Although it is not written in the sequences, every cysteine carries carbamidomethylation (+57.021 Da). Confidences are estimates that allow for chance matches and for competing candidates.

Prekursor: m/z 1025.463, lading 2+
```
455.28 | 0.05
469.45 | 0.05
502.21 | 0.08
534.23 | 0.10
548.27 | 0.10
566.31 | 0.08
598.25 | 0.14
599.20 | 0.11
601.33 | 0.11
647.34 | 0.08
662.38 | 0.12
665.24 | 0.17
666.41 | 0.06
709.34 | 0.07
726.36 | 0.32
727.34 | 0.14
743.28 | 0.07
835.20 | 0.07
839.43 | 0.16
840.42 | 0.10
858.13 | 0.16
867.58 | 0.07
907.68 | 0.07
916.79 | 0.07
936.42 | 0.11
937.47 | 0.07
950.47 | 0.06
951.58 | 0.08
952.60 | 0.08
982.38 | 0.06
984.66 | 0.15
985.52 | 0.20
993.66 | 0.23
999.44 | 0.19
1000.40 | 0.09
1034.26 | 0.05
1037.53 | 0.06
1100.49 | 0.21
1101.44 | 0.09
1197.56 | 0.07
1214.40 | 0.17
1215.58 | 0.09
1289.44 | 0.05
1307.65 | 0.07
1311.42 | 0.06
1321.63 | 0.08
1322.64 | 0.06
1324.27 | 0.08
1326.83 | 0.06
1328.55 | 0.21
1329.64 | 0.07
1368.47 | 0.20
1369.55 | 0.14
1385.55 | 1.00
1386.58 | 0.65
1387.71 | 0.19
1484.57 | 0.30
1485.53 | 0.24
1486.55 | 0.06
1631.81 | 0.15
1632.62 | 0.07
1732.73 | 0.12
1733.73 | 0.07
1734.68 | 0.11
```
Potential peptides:
  M(+15.99)AVTFVGNNTCIQEM(+15.99)FR (near certain)
Theoretical neutral mass: 2048.9118 Da
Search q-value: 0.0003
Stretches of unproven order: M1-V3, E14-R17
Peak assignments: 548.27 is b5-H2O, 566.31 is b5, 598.25 is y4, 647.34 is b6-H2O, 665.24 is b6, 666.41 is b6 isotope, 709.34 is y5-NH3, 726.36 is y5, 727.34 is y5 isotope, 743.28 is y12 2+, 839.43 is y6, 840.42 is y6 isotope, 950.47 is b9, 982.38 is y7-NH3, 999.44 is y7, 1000.40 is y7 isotope, 1100.49 is y8, 1101.44 is y8 isotope, 1197.56 is y9-NH3, 1214.40 is y9, 1215.58 is y9 isotope, 1307.65 is b12-NH3, 1328.55 is y10, 1329.64 is y10 isotope, 1368.47 is y11-NH3, 1369.55 is y11-NH3 isotope, 1385.55 is y11, 1386.58 is y11 isotope, 1484.57 is y12, 1485.53 is y12 isotope, 1631.81 is y13, 1632.62 is y13 isotope, 1732.73 is y14, 1733.73 is y14 isotope

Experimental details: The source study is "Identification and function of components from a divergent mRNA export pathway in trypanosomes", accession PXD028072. Species: Trypanosoma cruzi Dm28c. Recorded for this sample: strain: Dm28c; treatment: pull-down bait TcSub2. The peptides come from proteins digested with trypsin. The mass spectrometer used for acquisition was LTQ Orbitrap XL ETD. Fragments were measured at unit resolution, so match them within 0.5 m/z.